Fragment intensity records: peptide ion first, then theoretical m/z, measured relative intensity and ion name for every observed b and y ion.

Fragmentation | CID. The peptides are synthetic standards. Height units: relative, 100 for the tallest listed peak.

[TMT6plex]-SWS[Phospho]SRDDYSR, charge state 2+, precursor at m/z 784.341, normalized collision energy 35
m_z: 262.151 | height: 1.0 | label: y2
m_z: 317.202 | height: 5.0 | label: b1
m_z: 406.188 | height: 1.0 | label: y6^2
m_z: 425.214 | height: 100.0 | label: y3
m_z: 457.210 | height: 2.0 | label: b5^2
m_z: 503.282 | height: 7.0 | label: b2
m_z: 514.724 | height: 2.0 | label: b6^2
m_z: 533.203 | height: 2.0 | label: y8^2
m_z: 540.241 | height: 89.0 | label: y4
m_z: 572.237 | height: 20.0 | label: b7^2
m_z: 626.243 | height: 3.0 | label: y9^2
m_z: 655.268 | height: 17.0 | label: y5
m_z: 670.280 | height: 6.0 | label: b3
m_z: 697.285 | height: 7.0 | label: b9^2
m_z: 757.312 | height: 3.0 | label: b4
m_z: 811.369 | height: 2.0 | label: y6
m_z: 898.401 | height: 14.0 | label: y7
m_z: 913.413 | height: 5.0 | label: b5
m_z: 1028.440 | height: 50.0 | label: b6
m_z: 1065.400 | height: 8.0 | label: y8
m_z: 1143.467 | height: 45.0 | label: b7
m_z: 1251.479 | height: 2.0 | label: y9
m_z: 1306.530 | height: 2.0 | label: b8
m_z: 1393.562 | height: 3.0 | label: b9

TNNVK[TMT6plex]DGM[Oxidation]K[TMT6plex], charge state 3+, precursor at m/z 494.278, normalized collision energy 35
m_z: 216.098 | height: 15.3 | label: b2
m_z: 262.159 | height: 3.5 | label: y2^2
m_z: 290.670 | height: 4.7 | label: y3^2
m_z: 330.141 | height: 8.2 | label: b3
m_z: 348.183 | height: 1.2 | label: y4^2
m_z: 376.276 | height: 45.9 | label: y1
m_z: 393.737 | height: 11.8 | label: b5^2
m_z: 429.209 | height: 16.5 | label: b4
m_z: 451.251 | height: 31.8 | label: b6^2
m_z: 479.761 | height: 20.0 | label: b7^2
m_z: 523.311 | height: 16.5 | label: y2
m_z: 526.812 | height: 100.0 | label: y5^2
m_z: 553.279 | height: 7.1 | label: b8^2
m_z: 576.347 | height: 34.1 | label: y6^2
m_z: 580.333 | height: 36.5 | label: y3
m_z: 633.368 | height: 45.9 | label: y7^2
m_z: 695.360 | height: 34.1 | label: y4
m_z: 901.494 | height: 1.2 | label: b6

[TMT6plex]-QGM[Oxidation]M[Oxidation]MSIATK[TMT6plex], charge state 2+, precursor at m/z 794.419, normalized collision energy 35
m_z: 358.229 | height: 66.7 | label: b1
m_z: 376.276 | height: 66.7 | label: y1
m_z: 477.323 | height: 66.7 | label: y2
m_z: 548.361 | height: 100.0 | label: y3
m_z: 748.477 | height: 66.7 | label: y5
m_z: 1230.609 | height: 33.3 | label: y9

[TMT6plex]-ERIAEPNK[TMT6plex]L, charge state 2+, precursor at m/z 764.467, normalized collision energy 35
m_z: 359.213 | height: 3.0 | label: b1
m_z: 489.360 | height: 7.0 | label: y2
m_z: 515.314 | height: 10.0 | label: b2
m_z: 520.290 | height: 1.0 | label: b7^2
m_z: 585.364 | height: 24.0 | label: y8^2
m_z: 603.403 | height: 3.0 | label: y3
m_z: 628.398 | height: 3.0 | label: b3
m_z: 698.919 | height: 24.0 | label: b8^2
m_z: 699.435 | height: 39.0 | label: b4
m_z: 700.456 | height: 100.0 | label: y4
m_z: 828.478 | height: 66.0 | label: b5
m_z: 829.498 | height: 27.0 | label: y5
m_z: 900.535 | height: 11.0 | label: y6
m_z: 1013.619 | height: 16.0 | label: y7
m_z: 1039.573 | height: 6.0 | label: b7
m_z: 1169.720 | height: 2.0 | label: y8

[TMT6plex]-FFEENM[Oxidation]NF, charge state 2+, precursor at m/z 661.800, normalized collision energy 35
m_z: 280.129 | height: 33.3 | label: y2
m_z: 377.239 | height: 11.1 | label: b1
m_z: 427.165 | height: 11.1 | label: y3
m_z: 524.307 | height: 44.5 | label: b2
m_z: 541.208 | height: 30.2 | label: y4
m_z: 670.250 | height: 4.8 | label: y5
m_z: 782.392 | height: 58.7 | label: b4
m_z: 799.293 | height: 15.9 | label: y6
m_z: 896.435 | height: 36.5 | label: b5
m_z: 946.361 | height: 7.9 | label: y7
m_z: 1043.471 | height: 100.0 | label: b6
m_z: 1157.513 | height: 9.5 | label: b7

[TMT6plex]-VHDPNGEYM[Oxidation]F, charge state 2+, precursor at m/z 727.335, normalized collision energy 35
m_z: 313.122 | height: 7.0 | label: y2
m_z: 329.239 | height: 13.0 | label: b1
m_z: 396.714 | height: 1.0 | label: b5^2
m_z: 425.224 | height: 2.0 | label: b6^2
m_z: 466.298 | height: 7.0 | label: b2
m_z: 476.185 | height: 10.0 | label: y3
m_z: 489.746 | height: 17.0 | label: b7^2
m_z: 563.219 | height: 3.0 | label: y9^2
m_z: 571.277 | height: 45.0 | label: b8^2
m_z: 581.324 | height: 31.0 | label: b3
m_z: 605.228 | height: 2.0 | label: y4
m_z: 644.795 | height: 100.0 | label: b9^2
m_z: 662.249 | height: 3.0 | label: y5
m_z: 678.377 | height: 1.0 | label: b4
m_z: 792.420 | height: 8.0 | label: b5
m_z: 849.442 | height: 4.0 | label: b6
m_z: 873.345 | height: 17.0 | label: y7
m_z: 978.484 | height: 26.0 | label: b7
m_z: 988.372 | height: 4.0 | label: y8
m_z: 1125.431 | height: 15.0 | label: y9
m_z: 1141.548 | height: 18.0 | label: b8

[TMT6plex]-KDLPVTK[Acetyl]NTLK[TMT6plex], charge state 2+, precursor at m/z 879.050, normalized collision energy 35
m_z: 376.276 | height: 47.0 | label: y1
m_z: 473.292 | height: 100.0 | label: b2
m_z: 488.305 | height: 3.0 | label: y6^2
m_z: 489.360 | height: 13.0 | label: y2
m_z: 527.329 | height: 2.0 | label: b7^2
m_z: 537.840 | height: 5.0 | label: y7^2
m_z: 584.350 | height: 1.0 | label: b8^2
m_z: 586.376 | height: 31.0 | label: b3
m_z: 590.407 | height: 24.0 | label: y3
m_z: 634.874 | height: 7.0 | label: b9^2
m_z: 642.908 | height: 1.0 | label: y9^2
m_z: 683.429 | height: 3.0 | label: b4
m_z: 691.416 | height: 15.0 | label: b10^2
m_z: 700.422 | height: 8.0 | label: y10^2
m_z: 704.450 | height: 21.0 | label: y4
m_z: 782.497 | height: 21.0 | label: b5
m_z: 874.556 | height: 2.0 | label: y5
m_z: 883.545 | height: 5.0 | label: b6
m_z: 975.604 | height: 28.0 | label: y6
m_z: 1053.651 | height: 12.0 | label: b7
m_z: 1074.672 | height: 4.0 | label: y7
m_z: 1167.693 | height: 15.0 | label: b8
m_z: 1171.725 | height: 44.0 | label: y8
m_z: 1268.741 | height: 9.0 | label: b9
m_z: 1284.809 | height: 81.0 | label: y9
m_z: 1381.825 | height: 37.0 | label: b10
m_z: 1399.836 | height: 10.0 | label: y10

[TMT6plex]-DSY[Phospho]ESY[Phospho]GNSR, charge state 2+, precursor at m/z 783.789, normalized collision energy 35
m_z: 262.151 | height: 21.0 | label: y2
m_z: 345.197 | height: 94.0 | label: b1
m_z: 376.194 | height: 43.0 | label: y3
m_z: 432.229 | height: 20.0 | label: b2
m_z: 433.215 | height: 35.0 | label: y4
m_z: 568.178 | height: 3.0 | label: y8^2
m_z: 611.694 | height: 15.0 | label: y9^2
m_z: 675.259 | height: 29.0 | label: b3
m_z: 676.245 | height: 57.0 | label: y5
m_z: 763.277 | height: 100.0 | label: y6
m_z: 804.301 | height: 68.0 | label: b4
m_z: 891.333 | height: 17.0 | label: b5
m_z: 892.320 | height: 23.0 | label: y7
m_z: 1134.363 | height: 19.0 | label: b6
m_z: 1135.349 | height: 19.0 | label: y8
m_z: 1191.385 | height: 17.0 | label: b7
m_z: 1222.381 | height: 99.0 | label: y9
m_z: 1305.427 | height: 28.0 | label: b8
m_z: 1392.460 | height: 26.0 | label: b9

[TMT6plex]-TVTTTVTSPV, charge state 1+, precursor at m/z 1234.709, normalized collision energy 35
m_z: 430.286 | height: 6.2 | label: b2
m_z: 531.334 | height: 7.4 | label: b3
m_z: 632.382 | height: 13.6 | label: b4
m_z: 733.429 | height: 33.3 | label: b5
m_z: 832.498 | height: 66.7 | label: b6
m_z: 933.545 | height: 69.1 | label: b7
m_z: 1020.577 | height: 100.0 | label: b8
m_z: 1117.630 | height: 1.2 | label: b9

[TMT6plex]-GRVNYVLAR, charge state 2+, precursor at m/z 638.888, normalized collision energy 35
m_z: 229.658 | height: 3.8 | label: y4^2
m_z: 246.156 | height: 3.8 | label: y2
m_z: 287.192 | height: 5.8 | label: b1
m_z: 328.706 | height: 3.8 | label: b4^2
m_z: 359.240 | height: 7.7 | label: y3
m_z: 410.237 | height: 7.7 | label: b5^2
m_z: 417.745 | height: 3.8 | label: y7^2
m_z: 443.293 | height: 15.4 | label: b2
m_z: 458.309 | height: 5.8 | label: y4
m_z: 459.772 | height: 21.2 | label: b6^2
m_z: 495.796 | height: 7.7 | label: y8^2
m_z: 516.314 | height: 42.3 | label: b7^2
m_z: 542.361 | height: 9.6 | label: b3
m_z: 551.832 | height: 69.2 | label: b8^2
m_z: 621.372 | height: 98.1 | label: y5
m_z: 656.404 | height: 7.7 | label: b4
m_z: 735.415 | height: 11.5 | label: y6
m_z: 819.467 | height: 7.7 | label: b5
m_z: 834.483 | height: 28.9 | label: y7
m_z: 918.536 | height: 19.2 | label: b6
m_z: 990.584 | height: 3.8 | label: y8
m_z: 1031.620 | height: 21.2 | label: b7
m_z: 1102.657 | height: 100.0 | label: b8